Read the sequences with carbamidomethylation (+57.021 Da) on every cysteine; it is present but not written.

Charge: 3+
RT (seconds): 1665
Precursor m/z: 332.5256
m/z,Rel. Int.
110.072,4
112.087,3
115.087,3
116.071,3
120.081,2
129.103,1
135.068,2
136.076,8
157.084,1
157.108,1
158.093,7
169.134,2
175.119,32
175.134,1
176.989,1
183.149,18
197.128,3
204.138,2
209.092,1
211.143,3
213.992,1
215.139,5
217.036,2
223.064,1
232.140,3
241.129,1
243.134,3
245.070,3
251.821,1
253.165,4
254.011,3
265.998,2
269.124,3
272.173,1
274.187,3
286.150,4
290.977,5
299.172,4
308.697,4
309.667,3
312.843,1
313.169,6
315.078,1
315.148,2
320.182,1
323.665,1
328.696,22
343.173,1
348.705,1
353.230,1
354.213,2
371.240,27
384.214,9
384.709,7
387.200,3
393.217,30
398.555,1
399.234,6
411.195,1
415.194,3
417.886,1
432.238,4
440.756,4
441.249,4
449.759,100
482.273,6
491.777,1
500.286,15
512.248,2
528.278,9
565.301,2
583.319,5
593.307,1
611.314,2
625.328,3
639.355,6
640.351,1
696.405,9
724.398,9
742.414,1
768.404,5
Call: PLEREPVR
Conf.: 99%
Mods: none
Matched intensity: 73%
Bonds covered: 7 of 7
Organism: Homo sapiens
Precursor neutral mass: 994.555 Da
Fragment matches:
ion	m/z
immonium R-17	112.087
y1-18	157.108
y1-17	158.093
internal-PV-28	169.134
y1	175.119
a2	183.149
internal-PV	197.128
b2	211.143
internal-LE-28	215.139
internal-LE	243.134
y2	274.187
internal-ER	286.150
b5^2	313.169
y5-17^2	320.182
y5^2	328.696
y3-18	353.230
y3-17	354.213
y3	371.240
y6-18^2	384.214
y6^2	393.217
internal-LER	399.234
internal-ERE	415.194
y7-18^2	440.756
y7-17^2	441.249
y7^2	449.759
y4-18	482.273
y4	500.286
internal-EREP	512.248
internal-LERE	528.278
b5	625.328
y5-17	639.355
y6-17	768.404

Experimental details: Origin (species): Homo sapiens. Fragmentation mode: HCD.